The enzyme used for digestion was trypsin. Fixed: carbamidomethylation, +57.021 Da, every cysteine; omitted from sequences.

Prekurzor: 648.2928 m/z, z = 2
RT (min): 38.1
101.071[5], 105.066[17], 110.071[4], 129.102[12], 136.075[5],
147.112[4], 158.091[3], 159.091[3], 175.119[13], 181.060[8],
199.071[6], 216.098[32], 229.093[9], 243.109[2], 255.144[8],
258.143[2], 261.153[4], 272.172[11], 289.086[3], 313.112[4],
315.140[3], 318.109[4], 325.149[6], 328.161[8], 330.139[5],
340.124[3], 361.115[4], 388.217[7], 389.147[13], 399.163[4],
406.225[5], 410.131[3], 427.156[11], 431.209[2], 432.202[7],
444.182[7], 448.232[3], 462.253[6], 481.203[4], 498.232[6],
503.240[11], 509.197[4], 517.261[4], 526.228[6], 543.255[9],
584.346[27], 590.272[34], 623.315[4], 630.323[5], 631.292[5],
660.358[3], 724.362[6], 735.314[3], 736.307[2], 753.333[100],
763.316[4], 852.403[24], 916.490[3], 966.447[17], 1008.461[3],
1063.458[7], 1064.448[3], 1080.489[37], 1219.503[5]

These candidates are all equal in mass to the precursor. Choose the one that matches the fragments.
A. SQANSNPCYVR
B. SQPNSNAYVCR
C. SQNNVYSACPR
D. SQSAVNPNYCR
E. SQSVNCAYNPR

It is C, SQNNVYSACPR. A count of matched b and y ions gives 3 for A, 3 for B, 13 for C, 3 for D and 4 for E.

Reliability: 99%
Peak assignments:
101.071 → immonium Q
136.075 → immonium Y
158.091 → y1-NH3
175.119 → y1
199.071 → b2-NH3
216.098 → b2
229.093 → int. NN
243.109 → int. QN
255.144 → y2-NH3
272.172 → y2
313.112 → b3-NH3
328.161 → int. NNV
330.139 → b3
427.156 → b4-NH3
432.202 → y3
444.182 → b4
503.240 → y4
526.228 → b5-NH3
543.255 → b5
590.272 → y5
736.307 → y6-NH3
753.333 → y6
852.403 → y7
966.447 → y8
1063.458 → y9-NH3
1080.489 → y9